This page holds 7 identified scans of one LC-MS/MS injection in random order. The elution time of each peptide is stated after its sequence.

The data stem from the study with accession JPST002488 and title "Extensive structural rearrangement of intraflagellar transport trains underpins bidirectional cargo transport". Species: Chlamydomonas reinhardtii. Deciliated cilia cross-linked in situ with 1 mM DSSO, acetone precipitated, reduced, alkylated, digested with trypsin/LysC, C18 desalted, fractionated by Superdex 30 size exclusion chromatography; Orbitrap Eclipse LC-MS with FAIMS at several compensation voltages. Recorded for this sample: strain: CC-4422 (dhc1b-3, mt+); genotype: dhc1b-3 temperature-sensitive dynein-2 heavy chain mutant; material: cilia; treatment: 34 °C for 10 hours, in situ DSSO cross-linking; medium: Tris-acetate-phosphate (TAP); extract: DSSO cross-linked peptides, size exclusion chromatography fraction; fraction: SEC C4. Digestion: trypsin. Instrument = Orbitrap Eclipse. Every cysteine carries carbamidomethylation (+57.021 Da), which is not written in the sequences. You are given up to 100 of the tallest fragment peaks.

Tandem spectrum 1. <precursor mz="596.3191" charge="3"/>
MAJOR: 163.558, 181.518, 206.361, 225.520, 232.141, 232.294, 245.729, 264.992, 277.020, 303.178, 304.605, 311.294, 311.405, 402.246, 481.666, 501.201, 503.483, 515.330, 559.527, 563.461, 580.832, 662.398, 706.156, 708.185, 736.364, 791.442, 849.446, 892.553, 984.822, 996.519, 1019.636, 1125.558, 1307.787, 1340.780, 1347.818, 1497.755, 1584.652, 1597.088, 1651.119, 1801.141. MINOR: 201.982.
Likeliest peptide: ALDHALDIFEFLVAGR
Match confidence: 99%
Annotation: y2 = 232.141; y3 = 303.178; y4 = 402.246; y5 = 515.330; y6 = 662.398; b7 = 736.364; y7 = 791.442; b8 = 849.446; b9 = 996.519; b10 = 1125.558
Retention time: 93.7 min

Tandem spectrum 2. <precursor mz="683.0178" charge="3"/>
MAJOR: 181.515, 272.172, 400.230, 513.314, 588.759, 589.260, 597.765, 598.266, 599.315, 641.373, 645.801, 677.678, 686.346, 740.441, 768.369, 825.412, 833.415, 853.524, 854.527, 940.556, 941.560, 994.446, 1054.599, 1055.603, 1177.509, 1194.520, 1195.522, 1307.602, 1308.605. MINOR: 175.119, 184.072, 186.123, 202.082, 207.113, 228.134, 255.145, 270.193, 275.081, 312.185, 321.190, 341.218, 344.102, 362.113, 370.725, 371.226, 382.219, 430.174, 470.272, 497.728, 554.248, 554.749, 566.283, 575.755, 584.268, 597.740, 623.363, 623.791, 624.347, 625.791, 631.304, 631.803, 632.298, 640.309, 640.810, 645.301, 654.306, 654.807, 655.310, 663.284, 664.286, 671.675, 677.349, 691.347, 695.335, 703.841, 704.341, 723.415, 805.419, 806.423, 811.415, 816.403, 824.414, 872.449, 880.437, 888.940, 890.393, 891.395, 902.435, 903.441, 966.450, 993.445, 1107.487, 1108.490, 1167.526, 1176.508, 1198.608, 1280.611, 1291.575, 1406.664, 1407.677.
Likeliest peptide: LREAESFCNSLVQLQPR
Match confidence: 99%
Annotation: y1 = 175.119; int. NS-18 = 184.072; int. NS = 202.082; int. VQ = 228.134; y2-17 = 255.145; b2 = 270.193; y2 = 272.172; int. CN = 275.081; y5^2+ = 321.190; int. LVQ = 341.218; int. CNS-18 = 344.102; int. CNS = 362.113; y6^2+ = 370.725; y3-18 = 382.219; y3 = 400.230; b4 = 470.272; y4 = 513.314; b9^2+ = 554.248; b9^2+ isotope = 554.749; b10-18^2+ = 588.759; b10^2+ = 597.765; b5 = 599.315; y5-17 = 624.347; y5 = 641.373; b11-18^2+ = 645.301; b11^2+ = 654.306; precursor-17^3+ = 677.349; precursor-17^3+ isotope = 677.678; b6 = 686.346; b12^2+ = 703.841; y6-17 = 723.415; y6 = 740.441; a7 = 805.419; b14^2+ = 824.414; b7 = 833.415; y7 = 853.524; y7 isotope = 854.527; y8 = 940.556; y8 isotope = 941.560; b8 = 993.445; y9 = 1054.599; y9 isotope = 1055.603; b9 = 1107.487; b10-18 = 1176.508; b10 = 1194.520; b11 = 1307.602; b12 = 1406.664
Retention time: 45.6 min

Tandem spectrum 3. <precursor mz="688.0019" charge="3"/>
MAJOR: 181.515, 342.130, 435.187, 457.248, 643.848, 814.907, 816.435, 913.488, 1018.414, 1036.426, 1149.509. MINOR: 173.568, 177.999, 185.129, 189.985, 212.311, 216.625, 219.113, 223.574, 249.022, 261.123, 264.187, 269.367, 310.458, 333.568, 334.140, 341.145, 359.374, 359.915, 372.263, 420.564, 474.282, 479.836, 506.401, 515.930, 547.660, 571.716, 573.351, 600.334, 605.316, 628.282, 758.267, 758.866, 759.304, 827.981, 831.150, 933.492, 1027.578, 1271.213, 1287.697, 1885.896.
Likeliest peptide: AFDTPEDPYLPNEVLWR
Match confidence: 99%
Annotation: b2 = 219.113; int. PY = 261.123; b3 = 334.140; int. PNE = 341.145; int. PED = 342.130; b4 = 435.187; y7^2+ = 457.248; y3 = 474.282; y4 = 573.351; y10^2+ = 643.848; y6 = 816.435; y7 = 913.488; b9-18 = 1018.414; b9 = 1036.426; b10 = 1149.509
Retention time: 75.2 min

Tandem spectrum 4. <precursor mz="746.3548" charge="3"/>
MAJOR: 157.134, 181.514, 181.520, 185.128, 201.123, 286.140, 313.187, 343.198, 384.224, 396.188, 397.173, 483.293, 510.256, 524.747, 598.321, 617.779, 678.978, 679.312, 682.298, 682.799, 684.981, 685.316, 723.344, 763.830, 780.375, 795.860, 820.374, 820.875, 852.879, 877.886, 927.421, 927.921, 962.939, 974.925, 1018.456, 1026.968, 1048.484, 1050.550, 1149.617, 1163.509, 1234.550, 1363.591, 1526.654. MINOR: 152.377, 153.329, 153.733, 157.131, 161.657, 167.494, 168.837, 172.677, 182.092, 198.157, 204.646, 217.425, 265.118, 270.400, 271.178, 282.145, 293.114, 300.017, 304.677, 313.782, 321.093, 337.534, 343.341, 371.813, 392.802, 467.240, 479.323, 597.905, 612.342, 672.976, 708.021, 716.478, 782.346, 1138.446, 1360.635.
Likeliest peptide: AIQAVDIYEADGENMREANK
Match confidence: 99%
Annotation: a2 = 157.134; b2 = 185.128; int. YE-28 = 265.118; int. AVD = 286.140; int. YE = 293.114; b3 = 313.187; b4 = 384.224; b5 = 483.293; y9^2+ = 524.747; b6 = 598.321; y11^2+ = 617.779; y12^2+ = 682.298; y12^2+ isotope = 682.799; y18^3+ = 684.981; y18^3+ isotope = 685.316; y13^2+ = 763.830; y14^2+ = 820.374; y14^2+ isotope = 820.875; y15^2+ = 877.886; y16^2+ = 927.421; y16^2+ isotope = 927.921; y17^2+ = 962.939; y18-17^2+ = 1018.456; y18^2+ = 1026.968; y9 = 1048.484; y10 = 1163.509; y11 = 1234.550; y12 = 1363.591; y13 = 1526.654
Retention time: 38.3 min

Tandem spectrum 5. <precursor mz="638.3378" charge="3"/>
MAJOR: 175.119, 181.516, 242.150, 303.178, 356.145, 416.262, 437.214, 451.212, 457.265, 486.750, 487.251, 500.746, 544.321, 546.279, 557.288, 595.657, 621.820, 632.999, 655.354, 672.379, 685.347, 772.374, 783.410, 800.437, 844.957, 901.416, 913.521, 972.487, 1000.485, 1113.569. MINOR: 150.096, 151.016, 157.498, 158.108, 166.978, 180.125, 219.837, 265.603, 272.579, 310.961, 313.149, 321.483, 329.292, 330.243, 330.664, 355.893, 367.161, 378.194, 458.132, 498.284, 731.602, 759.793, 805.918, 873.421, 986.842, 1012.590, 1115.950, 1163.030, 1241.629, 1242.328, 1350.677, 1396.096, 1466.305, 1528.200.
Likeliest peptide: FGRGGAPEEVLQQQLQR
Match confidence: 99%
Annotation: y1 = 175.119; int. LQ = 242.150; y2 = 303.178; int. PEE = 356.145; y3 = 416.262; b9^2+ = 451.212; y7^2+ = 457.265; y8-17^2+ = 498.284; b10^2+ = 500.746; y4 = 544.321; b6 = 546.279; b11^2+ = 557.288; y5-17 = 655.354; y5 = 672.379; b13^2+ = 685.347; b8 = 772.374; y6-17 = 783.410; y6 = 800.437; b15^2+ = 805.918; a9 = 873.421; b9 = 901.416; y7 = 913.521; a10 = 972.487; b10 = 1000.485; y8 = 1012.590; b11 = 1113.569; b12 = 1241.629
Retention time: 37.2 min

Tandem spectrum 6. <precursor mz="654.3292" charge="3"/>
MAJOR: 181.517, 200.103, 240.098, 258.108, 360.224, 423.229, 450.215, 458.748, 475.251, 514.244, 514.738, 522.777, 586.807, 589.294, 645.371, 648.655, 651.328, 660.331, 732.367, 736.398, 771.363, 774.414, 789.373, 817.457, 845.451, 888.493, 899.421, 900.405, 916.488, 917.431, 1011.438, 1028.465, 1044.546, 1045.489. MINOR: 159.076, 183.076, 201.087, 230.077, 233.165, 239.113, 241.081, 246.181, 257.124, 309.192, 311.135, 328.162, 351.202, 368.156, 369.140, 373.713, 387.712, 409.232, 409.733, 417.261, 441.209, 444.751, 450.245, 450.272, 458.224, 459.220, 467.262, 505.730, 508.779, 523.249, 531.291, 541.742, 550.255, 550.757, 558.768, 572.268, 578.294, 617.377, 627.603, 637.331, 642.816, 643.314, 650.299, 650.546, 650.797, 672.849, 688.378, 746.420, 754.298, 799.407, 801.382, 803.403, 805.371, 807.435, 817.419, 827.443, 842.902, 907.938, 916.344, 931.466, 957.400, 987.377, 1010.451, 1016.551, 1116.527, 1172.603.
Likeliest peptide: LFREVEAAQQEANDNVK
Match confidence: 99%
Annotation: int. EA-18 = 183.076; int. AQ = 200.103; int. EA = 201.087; int. ND = 230.077; a2 = 233.165; int. QE-18 = 240.098; y2 = 246.181; int. QQ = 257.124; int. QE = 258.108; int. AQQ = 328.162; y3 = 360.224; b6^2+ = 387.712; b3 = 417.261; b7^2+ = 423.229; y8-18^2+ = 450.215; y4-17 = 458.224; b8^2+ = 458.748; y8^2+ = 459.220; y4 = 475.251; y9-18^2+ = 514.244; y9-17^2+ = 514.738; b9^2+ = 522.777; y9^2+ = 523.249; y10-17^2+ = 550.255; y10-17^2+ isotope = 550.757; y10^2+ = 558.768; y5-17 = 572.268; b10-17^2+ = 578.294; b10^2+ = 586.807; y5 = 589.294; a5 = 617.377; b11-17^2+ = 642.816; b11-17^2+ isotope = 643.314; b5 = 645.371; precursor-17^3+ = 648.655; y12-17^2+ = 650.299; b11^2+ = 651.328; y6 = 660.331; a6 = 746.420; y7-18 = 771.363; b6 = 774.414; y7 = 789.373; b14^2+ = 801.382; a7 = 817.457; b7-18 = 827.443; b7 = 845.451; a8 = 888.493; y8-18 = 899.421; y8-17 = 900.405; b16^2+ = 907.938; b8 = 916.488; y8 = 917.431; a9 = 1016.551; y9-17 = 1028.465; b9 = 1044.546; y9 = 1045.489; y10 = 1116.527; b10 = 1172.603
Retention time: 31.1 min

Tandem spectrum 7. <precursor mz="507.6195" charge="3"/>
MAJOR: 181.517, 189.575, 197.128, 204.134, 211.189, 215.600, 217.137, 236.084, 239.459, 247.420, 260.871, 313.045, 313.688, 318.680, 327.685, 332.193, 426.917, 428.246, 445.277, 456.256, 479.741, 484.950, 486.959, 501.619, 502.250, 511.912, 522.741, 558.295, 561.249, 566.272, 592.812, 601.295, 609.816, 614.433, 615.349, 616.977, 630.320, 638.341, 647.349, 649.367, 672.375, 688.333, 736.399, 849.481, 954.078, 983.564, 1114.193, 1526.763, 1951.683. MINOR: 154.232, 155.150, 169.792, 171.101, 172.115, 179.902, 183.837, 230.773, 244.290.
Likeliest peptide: KVPVTM[Oxidation]LSGFLGAGK
Match confidence: 99%
Annotation: int. VP = 197.128; y2 = 204.134; b6-18^2+ = 327.685; y4 = 332.193; y5-17 = 428.246; y5 = 445.277; b9-18^2+ = 456.256; precursor-18^3+ = 501.619; int. PVTM[Oxidation]L = 558.295; y13-64^2+ = 615.349; y13-18^2+ = 638.341; y13^2+ = 647.349; y7 = 649.367; b6 = 672.375; y8 = 736.399; y9 = 849.481
Retention time: 54.4 min